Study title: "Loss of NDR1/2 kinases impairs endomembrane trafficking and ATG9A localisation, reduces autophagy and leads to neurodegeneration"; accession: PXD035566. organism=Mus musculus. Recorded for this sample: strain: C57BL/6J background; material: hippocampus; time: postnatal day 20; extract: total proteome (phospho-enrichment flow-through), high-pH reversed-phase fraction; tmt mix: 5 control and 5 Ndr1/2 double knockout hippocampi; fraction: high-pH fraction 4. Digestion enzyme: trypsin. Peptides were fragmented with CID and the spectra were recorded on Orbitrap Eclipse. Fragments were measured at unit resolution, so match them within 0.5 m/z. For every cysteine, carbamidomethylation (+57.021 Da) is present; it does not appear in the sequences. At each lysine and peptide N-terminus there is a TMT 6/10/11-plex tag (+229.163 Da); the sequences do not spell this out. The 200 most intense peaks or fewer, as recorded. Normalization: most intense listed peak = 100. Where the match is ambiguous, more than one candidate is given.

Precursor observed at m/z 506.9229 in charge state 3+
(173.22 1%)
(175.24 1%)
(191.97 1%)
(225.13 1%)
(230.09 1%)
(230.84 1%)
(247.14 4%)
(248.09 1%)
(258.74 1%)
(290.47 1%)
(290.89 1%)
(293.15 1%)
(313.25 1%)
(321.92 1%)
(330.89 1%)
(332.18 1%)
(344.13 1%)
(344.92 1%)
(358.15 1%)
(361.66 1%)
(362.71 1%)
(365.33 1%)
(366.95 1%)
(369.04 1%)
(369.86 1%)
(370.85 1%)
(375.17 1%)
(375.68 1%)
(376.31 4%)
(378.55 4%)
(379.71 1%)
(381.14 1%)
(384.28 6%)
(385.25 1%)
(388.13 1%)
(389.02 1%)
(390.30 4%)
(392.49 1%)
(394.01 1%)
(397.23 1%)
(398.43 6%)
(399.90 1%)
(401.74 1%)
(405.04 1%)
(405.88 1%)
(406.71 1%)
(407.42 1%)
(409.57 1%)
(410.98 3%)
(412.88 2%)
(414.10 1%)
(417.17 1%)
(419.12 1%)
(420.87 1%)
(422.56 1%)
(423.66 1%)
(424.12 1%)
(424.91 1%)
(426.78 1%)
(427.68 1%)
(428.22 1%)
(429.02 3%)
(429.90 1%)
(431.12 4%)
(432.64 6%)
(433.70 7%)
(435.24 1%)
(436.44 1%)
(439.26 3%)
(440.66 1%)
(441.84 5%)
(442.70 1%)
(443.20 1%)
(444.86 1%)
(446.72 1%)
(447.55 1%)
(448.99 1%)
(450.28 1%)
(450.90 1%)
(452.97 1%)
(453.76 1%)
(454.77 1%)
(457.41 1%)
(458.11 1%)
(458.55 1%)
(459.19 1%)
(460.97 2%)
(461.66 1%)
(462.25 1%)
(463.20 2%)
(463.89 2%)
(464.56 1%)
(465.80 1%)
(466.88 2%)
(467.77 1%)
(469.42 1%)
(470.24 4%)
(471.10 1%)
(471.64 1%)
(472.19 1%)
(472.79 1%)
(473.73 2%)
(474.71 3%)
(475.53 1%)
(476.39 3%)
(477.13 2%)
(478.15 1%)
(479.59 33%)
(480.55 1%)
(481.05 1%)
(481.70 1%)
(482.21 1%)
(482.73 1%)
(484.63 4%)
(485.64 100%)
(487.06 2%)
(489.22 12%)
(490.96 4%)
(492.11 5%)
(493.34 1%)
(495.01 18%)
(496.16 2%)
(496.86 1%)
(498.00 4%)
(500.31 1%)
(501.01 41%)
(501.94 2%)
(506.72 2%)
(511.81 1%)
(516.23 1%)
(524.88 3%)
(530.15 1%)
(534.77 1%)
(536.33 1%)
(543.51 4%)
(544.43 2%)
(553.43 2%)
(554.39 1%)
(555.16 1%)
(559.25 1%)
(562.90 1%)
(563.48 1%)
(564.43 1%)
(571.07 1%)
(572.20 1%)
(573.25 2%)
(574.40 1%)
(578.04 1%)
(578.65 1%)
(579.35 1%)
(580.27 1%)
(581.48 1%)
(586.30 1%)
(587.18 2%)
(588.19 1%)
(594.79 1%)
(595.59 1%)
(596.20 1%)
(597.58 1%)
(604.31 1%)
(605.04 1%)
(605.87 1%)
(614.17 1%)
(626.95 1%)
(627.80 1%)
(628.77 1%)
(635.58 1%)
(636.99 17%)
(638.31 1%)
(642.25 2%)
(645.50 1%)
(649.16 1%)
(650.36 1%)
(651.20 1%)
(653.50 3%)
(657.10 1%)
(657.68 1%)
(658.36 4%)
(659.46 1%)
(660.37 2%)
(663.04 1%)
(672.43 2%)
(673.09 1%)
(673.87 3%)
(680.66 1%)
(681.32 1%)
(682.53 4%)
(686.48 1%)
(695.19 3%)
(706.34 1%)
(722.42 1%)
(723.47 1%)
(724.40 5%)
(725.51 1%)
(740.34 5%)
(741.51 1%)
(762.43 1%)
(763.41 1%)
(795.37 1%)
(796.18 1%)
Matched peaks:
y1 +K 376.31
y5 724.40
y7^2 +AH 466.88
b4 658.36
b6^2 +HS 441.84
b7^2 +G 470.24
p-18^3 501.01
b4 iso1 659.46
y5 iso1 725.51
Top candidate: M(+31.99)GHAHSGM(+15.99)GK
Conf.: probable
Not ruled out: none in contention
Chemical formula: C56[13C]8H105N17[15N]2O19S2
Theoretical neutral mass: 1517.7485 Da
Precursor error: -1.0 ppm
Cleavages seen: 6 of 9
Protein match: Synapsin-1 (Syn1, O88935)
Position in protein: 270-279
Order not fixed by the main ion series: M1-H3, M8-G9